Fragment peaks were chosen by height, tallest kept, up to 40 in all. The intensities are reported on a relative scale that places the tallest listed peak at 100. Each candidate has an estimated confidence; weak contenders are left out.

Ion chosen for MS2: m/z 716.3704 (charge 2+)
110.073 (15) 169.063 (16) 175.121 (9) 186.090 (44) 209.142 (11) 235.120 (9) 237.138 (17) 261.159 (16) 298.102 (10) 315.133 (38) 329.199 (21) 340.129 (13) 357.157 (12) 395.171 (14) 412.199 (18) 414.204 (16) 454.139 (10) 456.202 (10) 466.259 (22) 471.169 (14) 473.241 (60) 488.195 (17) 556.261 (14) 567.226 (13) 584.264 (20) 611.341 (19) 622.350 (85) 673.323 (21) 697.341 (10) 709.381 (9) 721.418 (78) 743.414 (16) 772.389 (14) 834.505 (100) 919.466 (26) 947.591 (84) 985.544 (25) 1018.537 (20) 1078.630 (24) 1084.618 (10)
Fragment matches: 261.159 y2, 473.241 y4, 673.323 y6, 772.389 y7, 919.466 y8, 1018.537 y9, 186.090 b2, 315.133 b3, 414.204 b4, 169.063 b2-NH3
Top candidate: GQEVVFVAEPDNK (prob. 99%)
Elemental formula: C63H98N16O22
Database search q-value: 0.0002
Protein match: Dolichyl-diphosphooligosaccharide--protein glycosyltransferase subunit 2 (RPN2, P04844)
Protein positions: 444-456
Observed mass: 1430.726 Da
Specificity: one end was not made by the enzyme

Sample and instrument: The sample originates from Homo sapiens. Sample details: strain: HK-2; material: cells. Digest: trypsin. The instrument in this experiment was Q Exactive; ions were fragmented by HCD.